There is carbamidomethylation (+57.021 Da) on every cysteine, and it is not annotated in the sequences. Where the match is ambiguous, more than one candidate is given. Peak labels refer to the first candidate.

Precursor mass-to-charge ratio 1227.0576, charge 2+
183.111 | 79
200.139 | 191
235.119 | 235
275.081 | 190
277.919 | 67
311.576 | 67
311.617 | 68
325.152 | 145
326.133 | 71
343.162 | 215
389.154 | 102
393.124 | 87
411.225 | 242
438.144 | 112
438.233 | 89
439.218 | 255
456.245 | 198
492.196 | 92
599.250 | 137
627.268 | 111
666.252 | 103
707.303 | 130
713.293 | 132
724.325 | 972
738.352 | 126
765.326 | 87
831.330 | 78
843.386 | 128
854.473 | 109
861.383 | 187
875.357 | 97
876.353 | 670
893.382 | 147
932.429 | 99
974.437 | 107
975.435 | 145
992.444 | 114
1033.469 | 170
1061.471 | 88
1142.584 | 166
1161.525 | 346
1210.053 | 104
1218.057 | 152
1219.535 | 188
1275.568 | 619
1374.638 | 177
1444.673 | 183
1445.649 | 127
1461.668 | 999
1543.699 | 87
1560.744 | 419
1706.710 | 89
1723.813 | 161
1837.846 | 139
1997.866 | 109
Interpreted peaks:
627.268 → y5
724.325 → y6
861.383 → y7
932.429 → y8
1033.469 → y9
1161.525 → y11
1275.568 → y12
1374.638 → y13
1461.668 → y14
1560.744 → y15
1723.813 → y16
1837.846 → y17
1997.866 → y18
343.162 → b3
456.245 → b4
893.382 → b7
992.444 → b8
707.303 → y6-NH3
1543.699 → y15-NH3
325.152 → b3-H2O
326.133 → b3-NH3
438.233 → b4-H2O
439.218 → b4-NH3
599.250 → b5-NH3
713.293 → b6-NH3
876.353 → b7-NH3
974.437 → b8-H2O
1061.471 → b9-H2O
200.139 → a2
1218.057 → precursor-H2O²⁺
235.119 → int(HP)
275.081 → int(CN)
438.144 → int(CNY)
Matches:
* QVDLCNYVSVNGATAHPHIEND (prob. 99%)
Molecular formula: C103H157N31O37S
Monoisotopic mass: 2452.1077 Da
Explained intensity: 76%
Backbone bonds with an ion: 14 of 21
Observed mass: 2452.101 Da
Termini: one end was not made by the enzyme
Residues the ladder does not order: Q1-D3, G12-A13, H18-D22

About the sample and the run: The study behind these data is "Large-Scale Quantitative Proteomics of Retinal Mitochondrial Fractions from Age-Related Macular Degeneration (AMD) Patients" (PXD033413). Sampled organism(s): Homo sapiens. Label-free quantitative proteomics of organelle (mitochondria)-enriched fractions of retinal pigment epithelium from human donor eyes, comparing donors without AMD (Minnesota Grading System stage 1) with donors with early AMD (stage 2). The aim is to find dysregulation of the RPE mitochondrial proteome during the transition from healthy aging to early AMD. The sample: material: retinal pigment epithelium, organelle-enriched fraction; clinical group: early AMD (Minnesota Grading System stage 2). Digestion was done with trypsin. Analysis was carried out on Orbitrap Fusion Lumos.